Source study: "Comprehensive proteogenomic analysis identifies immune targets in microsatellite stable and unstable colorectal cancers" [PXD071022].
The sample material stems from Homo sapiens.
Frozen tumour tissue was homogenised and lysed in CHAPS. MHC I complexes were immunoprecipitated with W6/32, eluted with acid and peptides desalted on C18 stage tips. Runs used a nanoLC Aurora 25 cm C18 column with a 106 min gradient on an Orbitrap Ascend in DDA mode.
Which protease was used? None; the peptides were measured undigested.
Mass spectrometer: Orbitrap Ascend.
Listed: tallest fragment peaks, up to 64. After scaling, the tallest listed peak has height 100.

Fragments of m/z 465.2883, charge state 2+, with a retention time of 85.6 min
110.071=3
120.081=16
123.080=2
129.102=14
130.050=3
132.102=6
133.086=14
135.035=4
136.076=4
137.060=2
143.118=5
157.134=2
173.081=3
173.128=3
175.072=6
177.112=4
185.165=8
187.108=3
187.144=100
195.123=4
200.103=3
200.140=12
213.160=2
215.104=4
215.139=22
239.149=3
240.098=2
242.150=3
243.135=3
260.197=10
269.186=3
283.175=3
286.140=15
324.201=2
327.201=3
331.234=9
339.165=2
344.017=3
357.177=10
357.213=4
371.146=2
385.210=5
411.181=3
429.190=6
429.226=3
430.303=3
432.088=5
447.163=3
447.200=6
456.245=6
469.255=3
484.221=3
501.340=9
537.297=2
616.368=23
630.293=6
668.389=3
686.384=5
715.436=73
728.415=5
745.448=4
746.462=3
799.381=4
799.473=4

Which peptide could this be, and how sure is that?
* TLVDAVAKL, confident

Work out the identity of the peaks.
132.102 -> y1, 260.197 -> y2, 331.234 -> y3, 430.303 -> y4, 501.340 -> y5, 616.368 -> y6, 715.436 -> y7, 215.139 -> b2, 187.144 -> a2, 185.165 -> LV-CO internal, 187.108 -> VD-CO internal, 200.140 -> AK internal, 213.160 -> LV internal, 215.104 -> VD internal, 242.150 -> AVA internal, 286.140 -> VDA internal, 357.177 -> DAVA internal, 385.210 -> VDAV internal

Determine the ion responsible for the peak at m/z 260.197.
m/z 260.197 is due to y2, that is, the last 2 residues (KL), charge 1+.

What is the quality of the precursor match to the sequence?
The error is +2.9 ppm, given a calculated m/z of 465.2869.